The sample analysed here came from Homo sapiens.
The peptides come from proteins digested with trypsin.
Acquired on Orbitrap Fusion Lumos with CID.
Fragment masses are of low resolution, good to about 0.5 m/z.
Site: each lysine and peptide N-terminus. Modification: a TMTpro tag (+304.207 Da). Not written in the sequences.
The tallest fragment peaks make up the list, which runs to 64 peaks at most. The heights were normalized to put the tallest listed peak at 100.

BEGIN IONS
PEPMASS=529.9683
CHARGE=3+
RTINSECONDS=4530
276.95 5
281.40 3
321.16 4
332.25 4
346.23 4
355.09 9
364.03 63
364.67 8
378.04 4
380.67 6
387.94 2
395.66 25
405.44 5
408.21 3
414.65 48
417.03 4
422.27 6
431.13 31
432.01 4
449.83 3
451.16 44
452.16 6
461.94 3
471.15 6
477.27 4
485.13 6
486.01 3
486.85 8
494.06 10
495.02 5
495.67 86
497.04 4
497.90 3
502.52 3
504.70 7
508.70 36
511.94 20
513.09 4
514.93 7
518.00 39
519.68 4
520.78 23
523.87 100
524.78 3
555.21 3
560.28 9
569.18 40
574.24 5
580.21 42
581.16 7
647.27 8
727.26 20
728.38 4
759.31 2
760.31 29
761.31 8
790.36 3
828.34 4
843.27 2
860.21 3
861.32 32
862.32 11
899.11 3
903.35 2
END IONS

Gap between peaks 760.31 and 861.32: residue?
The interval measures 101.01 and matches threonine (T), residue mass 101.05.

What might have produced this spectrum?
LDNLTM[Oxidation]EK, probability 99%

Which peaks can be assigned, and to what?
364.03: y(3)++
414.65: y(4)++
431.13: b(5)++
451.16: y(1)
452.16: y(1) isotope
471.15: y(5)++
495.67: b(6)-H2O++
523.87: precursor-H2O+++
560.28: b(7)-H2O++
569.18: b(7)++
580.21: y(2)
581.16: y(2) isotope
647.27: b(3)
727.26: y(3)
728.38: y(3) isotope
760.31: b(4)
761.31: b(4) isotope
828.34: y(4)
861.32: b(5)
862.32: b(5) isotope

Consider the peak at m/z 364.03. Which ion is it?
m/z 364.03 is labelled y(3)++, which refers to the last 3 residues (MEK), charge 2+.

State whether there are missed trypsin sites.
It has none.

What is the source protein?
Keratin, type I cytoskeletal 9 (KRT9, P35527), residues 264 to 271.

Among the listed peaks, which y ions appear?
y1, y2, y3, y4 and y5.